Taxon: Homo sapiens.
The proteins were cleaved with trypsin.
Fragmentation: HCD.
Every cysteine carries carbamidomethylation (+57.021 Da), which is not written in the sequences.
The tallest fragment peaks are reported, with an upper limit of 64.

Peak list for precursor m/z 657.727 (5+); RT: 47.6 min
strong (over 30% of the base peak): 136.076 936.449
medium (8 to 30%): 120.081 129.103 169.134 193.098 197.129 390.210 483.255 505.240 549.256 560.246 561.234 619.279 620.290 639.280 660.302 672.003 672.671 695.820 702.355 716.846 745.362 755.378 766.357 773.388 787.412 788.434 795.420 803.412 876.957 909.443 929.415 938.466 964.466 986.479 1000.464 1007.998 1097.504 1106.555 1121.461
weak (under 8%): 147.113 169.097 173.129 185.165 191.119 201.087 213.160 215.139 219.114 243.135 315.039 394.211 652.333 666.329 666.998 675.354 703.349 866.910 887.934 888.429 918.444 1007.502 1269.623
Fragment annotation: F immonium = 120.081 | Y immonium = 136.076 | y3 = 390.210 | y4 = 505.240 | y9²⁺ = 549.256 | b5-NH3 = 560.246 | y5 = 619.279 | y13²⁺ = 755.378 | y6 = 766.357 | b16²⁺ = 888.429 | y7 = 929.415 | y8 = 1000.464 | y9 = 1097.504
Best hit: M[+15.9949]KETAENYLGHTAKNAVITVPAYFNDSQR
Confidence: 90%
Runners-up: none found
Formula: C143H222N40O47S
Calculated mass: 3283.5932 Da
Share of listed intensity explained: 35%
Bonds covered: 8 of 28
Taxon: Homo sapiens
Precursor neutral mass: 3283.599 Da